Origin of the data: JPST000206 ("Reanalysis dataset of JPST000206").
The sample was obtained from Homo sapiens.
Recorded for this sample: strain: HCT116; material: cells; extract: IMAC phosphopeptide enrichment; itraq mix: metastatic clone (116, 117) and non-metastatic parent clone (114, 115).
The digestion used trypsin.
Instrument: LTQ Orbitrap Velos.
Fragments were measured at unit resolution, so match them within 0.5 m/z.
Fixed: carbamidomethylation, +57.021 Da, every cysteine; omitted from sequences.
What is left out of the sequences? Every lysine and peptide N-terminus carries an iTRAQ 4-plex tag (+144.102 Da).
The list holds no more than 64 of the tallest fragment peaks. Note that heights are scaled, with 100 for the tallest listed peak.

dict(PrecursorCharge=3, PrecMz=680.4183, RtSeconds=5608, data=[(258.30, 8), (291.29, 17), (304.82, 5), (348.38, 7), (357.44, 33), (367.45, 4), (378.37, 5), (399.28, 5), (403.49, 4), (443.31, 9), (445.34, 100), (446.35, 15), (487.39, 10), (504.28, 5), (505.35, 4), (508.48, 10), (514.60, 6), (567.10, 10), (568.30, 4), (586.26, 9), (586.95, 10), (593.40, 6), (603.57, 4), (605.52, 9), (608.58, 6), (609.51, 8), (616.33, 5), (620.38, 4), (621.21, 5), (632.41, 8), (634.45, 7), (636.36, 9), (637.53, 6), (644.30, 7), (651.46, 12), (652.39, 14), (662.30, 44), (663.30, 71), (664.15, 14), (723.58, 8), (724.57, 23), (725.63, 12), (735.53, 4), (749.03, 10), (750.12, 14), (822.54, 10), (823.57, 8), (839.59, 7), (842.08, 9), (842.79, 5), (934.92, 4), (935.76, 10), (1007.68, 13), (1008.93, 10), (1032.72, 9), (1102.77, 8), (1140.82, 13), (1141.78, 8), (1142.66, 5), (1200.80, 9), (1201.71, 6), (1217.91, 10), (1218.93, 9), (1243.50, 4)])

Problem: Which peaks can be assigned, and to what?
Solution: 291.29 is y1, 348.38 is y2, 445.34 is y3, 822.54 is y6, 935.76 is y7, 1032.72 is y8, 1200.80 is y10, 842.08 is y13²⁺, 258.30 is b1, 357.44 is b2, 839.59 is b5, 1007.68 is b7, 1217.91 is b9, 609.51 is b9²⁺, 724.57 is y6-H3PO4, 1102.77 is y10-H3PO4, 749.03 is b12-H3PO4²⁺, 446.35 is y3 13C, 1201.71 is y10 13C, 1218.93 is b9 13C

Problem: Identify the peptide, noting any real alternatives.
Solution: LVPIKPAPLPLS[+79.9663]PGK
P(correct): 99%

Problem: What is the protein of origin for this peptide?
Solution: Transcription factor Sp2 (SP2, Q02086), residues 67 to 81.

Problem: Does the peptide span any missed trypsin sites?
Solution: Zero missed sites.